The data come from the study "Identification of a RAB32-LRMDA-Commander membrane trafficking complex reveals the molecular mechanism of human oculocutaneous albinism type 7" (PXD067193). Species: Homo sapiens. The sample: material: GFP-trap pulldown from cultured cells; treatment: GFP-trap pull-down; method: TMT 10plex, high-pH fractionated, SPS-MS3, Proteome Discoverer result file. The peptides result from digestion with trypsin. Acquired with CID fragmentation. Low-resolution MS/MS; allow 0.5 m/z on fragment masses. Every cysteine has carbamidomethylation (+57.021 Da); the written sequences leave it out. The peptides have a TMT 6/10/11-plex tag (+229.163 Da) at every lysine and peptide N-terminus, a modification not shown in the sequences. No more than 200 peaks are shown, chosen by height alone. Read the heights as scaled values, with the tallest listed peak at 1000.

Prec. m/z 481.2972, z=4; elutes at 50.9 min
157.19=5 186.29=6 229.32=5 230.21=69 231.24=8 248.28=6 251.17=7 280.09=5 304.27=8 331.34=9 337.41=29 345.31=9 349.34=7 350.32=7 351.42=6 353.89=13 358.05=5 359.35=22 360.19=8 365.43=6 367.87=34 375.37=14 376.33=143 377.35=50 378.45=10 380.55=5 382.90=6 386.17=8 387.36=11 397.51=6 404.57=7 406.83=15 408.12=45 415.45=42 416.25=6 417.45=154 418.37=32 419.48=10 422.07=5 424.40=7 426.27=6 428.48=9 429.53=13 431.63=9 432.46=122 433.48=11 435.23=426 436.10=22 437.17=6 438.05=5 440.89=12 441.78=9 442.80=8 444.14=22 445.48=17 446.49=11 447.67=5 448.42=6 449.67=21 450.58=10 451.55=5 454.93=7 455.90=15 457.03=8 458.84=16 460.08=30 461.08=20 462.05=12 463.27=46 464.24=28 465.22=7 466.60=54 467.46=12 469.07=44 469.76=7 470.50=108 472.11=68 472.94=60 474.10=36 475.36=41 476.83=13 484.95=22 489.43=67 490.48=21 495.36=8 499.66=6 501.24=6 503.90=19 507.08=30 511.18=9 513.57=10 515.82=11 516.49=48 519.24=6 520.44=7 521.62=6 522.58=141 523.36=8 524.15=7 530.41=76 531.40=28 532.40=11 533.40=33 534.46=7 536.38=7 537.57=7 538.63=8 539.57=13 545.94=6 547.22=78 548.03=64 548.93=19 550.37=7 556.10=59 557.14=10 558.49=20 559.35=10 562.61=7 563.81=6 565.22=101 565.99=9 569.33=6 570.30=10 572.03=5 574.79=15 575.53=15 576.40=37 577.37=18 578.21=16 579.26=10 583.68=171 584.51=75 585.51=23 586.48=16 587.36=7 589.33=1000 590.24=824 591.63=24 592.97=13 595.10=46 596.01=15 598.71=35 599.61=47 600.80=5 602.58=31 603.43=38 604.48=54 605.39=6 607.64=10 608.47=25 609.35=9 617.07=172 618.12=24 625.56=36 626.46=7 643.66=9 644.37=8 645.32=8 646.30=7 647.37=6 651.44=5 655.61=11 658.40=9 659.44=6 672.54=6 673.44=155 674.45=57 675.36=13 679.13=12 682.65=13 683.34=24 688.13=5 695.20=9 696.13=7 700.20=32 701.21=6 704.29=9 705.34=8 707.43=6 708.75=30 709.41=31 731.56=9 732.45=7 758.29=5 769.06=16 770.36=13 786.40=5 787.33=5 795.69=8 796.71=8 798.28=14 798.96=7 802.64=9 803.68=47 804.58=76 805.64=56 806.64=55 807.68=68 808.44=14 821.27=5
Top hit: FKETERPSIK (0.98)
Elemental formula: C79[13C]12H151N18[15N]3O23
Theoretical neutral mass: 1921.1605 Da
Error: -0.4 ppm
Share of listed intensity explained: 11%
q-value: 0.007
Source protein: Anillin (ANLN, Q9NQW6)
Order not shown by the fragments: F1-E3, T4-R6
Fragment ions:
  376.33 y1
  417.45 b6^3
  432.46 b3^2
  489.43 y2
  490.48 y2 M+1
  576.40 y3
  577.37 y3 M+1
  673.44 y4
  674.45 y4 M+1